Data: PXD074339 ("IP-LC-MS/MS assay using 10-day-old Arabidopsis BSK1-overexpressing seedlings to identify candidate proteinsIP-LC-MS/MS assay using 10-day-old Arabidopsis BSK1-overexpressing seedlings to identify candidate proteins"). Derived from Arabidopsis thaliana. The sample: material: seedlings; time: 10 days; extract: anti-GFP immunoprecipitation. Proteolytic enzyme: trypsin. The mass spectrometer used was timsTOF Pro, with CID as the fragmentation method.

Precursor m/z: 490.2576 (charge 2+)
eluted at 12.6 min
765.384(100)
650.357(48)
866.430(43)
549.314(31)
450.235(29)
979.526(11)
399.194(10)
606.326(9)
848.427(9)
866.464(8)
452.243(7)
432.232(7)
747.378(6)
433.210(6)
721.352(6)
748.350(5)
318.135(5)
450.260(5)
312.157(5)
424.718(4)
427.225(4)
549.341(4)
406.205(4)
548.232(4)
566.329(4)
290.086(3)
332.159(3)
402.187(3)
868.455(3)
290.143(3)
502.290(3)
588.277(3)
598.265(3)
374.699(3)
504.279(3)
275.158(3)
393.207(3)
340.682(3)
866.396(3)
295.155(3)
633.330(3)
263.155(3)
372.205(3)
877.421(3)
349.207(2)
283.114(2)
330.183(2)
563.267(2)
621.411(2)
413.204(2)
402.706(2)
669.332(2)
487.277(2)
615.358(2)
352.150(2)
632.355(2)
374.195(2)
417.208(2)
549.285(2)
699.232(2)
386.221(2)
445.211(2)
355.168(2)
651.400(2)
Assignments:
y4: 450.235
y5 +V: 549.314
y5++: 275.158
y6 +T: 650.357
y7 +D: 765.384
y8 +T: 866.430
y3-NH3: 332.159
y4-H2O: 432.232
y4-NH3: 433.210
y6-H2O: 632.355
y6-NH3: 633.330
y7-H2O: 747.378
y7-NH3: 748.350
y7-H2O++: 374.195
y8-H2O: 848.427
y8-H2O++: 424.718
b3-H2O: 312.157
b4-H2O: 413.204
precursor: 979.526
TDT internal: 318.135
Peptide: LTDTVTSSR
Reliability: 99%
Chemical formula: C39H70N12O17; Cleavages seen: 5 of 8; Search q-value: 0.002; Observed mass: 978.501 Da